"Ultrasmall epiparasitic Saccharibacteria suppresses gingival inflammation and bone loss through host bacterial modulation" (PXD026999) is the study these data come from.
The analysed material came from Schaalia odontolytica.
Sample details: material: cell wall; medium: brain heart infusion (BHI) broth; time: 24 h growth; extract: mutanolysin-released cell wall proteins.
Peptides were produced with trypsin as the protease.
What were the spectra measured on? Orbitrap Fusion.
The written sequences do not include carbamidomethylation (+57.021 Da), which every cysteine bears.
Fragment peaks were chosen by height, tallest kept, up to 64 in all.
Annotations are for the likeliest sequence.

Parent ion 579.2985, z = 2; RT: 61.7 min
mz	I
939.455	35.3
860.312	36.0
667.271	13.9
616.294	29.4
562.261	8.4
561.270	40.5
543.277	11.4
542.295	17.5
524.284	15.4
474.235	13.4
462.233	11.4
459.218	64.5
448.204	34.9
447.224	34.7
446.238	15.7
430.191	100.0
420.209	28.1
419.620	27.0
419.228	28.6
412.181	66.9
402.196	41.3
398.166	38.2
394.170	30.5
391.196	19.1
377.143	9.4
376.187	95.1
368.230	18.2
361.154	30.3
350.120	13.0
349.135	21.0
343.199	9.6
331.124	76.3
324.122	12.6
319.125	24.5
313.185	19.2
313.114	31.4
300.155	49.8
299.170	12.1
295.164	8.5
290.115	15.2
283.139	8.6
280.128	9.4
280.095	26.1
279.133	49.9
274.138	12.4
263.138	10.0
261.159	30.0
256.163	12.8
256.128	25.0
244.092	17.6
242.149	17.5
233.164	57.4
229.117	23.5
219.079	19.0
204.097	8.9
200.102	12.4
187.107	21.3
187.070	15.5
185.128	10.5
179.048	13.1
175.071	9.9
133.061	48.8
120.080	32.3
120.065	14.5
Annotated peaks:
y1: 120.065
y5: 448.204
y7: 616.294
b2: 185.128
b3: 256.163
b6: 542.295
b11: 939.455
y5-H2O: 430.191
b6-H2O: 524.284
Putative peptide: LAAQGTPAGGDVT (prob. 0.90)
Calculated monoisotopic mass: 1156.5724 Da | Matched intensity: 16% | Backbone bonds with an ion: 6 of 12 | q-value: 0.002 | Cleavage: one end was not made by the enzyme | Stretches of unproven order: L1-A2, Q4-T6, P7-A8, G9-D11